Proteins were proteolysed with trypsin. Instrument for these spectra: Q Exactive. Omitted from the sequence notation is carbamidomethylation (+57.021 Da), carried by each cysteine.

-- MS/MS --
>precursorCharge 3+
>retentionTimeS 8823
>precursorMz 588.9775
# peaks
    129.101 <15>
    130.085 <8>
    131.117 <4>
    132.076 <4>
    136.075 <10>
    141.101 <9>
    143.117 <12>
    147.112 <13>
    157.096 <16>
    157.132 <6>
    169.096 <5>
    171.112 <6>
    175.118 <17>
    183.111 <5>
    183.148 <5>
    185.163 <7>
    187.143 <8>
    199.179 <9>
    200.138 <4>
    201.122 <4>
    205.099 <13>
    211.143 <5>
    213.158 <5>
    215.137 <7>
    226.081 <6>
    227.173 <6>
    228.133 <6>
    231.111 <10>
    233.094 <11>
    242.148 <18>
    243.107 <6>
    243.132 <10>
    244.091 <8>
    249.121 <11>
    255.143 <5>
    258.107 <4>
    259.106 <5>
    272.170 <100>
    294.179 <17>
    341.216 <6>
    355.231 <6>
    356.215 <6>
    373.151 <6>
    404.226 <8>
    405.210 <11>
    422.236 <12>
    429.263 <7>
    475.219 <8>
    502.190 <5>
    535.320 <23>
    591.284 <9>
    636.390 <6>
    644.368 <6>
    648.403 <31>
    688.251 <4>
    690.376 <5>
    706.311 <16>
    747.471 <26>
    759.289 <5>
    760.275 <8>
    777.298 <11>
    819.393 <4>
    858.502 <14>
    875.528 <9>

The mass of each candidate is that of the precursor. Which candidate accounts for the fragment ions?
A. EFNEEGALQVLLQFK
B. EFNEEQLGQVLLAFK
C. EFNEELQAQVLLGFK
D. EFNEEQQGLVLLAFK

Answer: A
The b and y ion matches total 8 for A, 5 for B, 3 for C and 4 for D.

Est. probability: 99%
Assigned peaks:
147.112	y1
294.179	y2
422.236	y3
535.320	y4
648.403	y5
747.471	y6
875.528	y7
777.298	b7
129.101	y1-H2O
130.085	y1-NH3
404.226	y3-H2O
405.210	y3-NH3
858.502	y7-NH3
259.106	b2-H2O
373.151	b3-H2O
502.190	b4-H2O
688.251	b6-H2O
759.289	b7-H2O
760.275	b7-NH3
249.121	a2
242.148	int(GAL)
258.107	int(EGA)
341.216	int(LQV)
355.231	int(LLQ)
Probably mixed in: TMLELINQLDGFDPR, 3+, precursor 587.97. Ions: y1 175.118, b2 233.094, y2 272.170, b4 475.219, y5 591.284, y6 706.311, y7 819.393